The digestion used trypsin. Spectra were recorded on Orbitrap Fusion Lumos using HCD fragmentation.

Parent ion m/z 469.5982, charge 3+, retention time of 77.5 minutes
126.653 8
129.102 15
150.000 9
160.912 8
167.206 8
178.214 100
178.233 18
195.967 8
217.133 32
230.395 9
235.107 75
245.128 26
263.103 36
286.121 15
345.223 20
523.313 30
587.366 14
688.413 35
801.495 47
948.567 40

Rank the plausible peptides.
- DFVPFITK(+114.04)GLR - confident, 99%

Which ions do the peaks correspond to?
235.107 is a2, 801.495 is y6, 948.567 is y7, 263.103 is b2, 688.413 is y5, 217.133 is internal PF-CO, 523.313 is y8²⁺, 245.128 is internal PF, 345.223 is y3, 587.366 is y4

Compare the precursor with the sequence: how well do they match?
Using the theoretical m/z of 469.5979, one obtains an error of +0.7 ppm.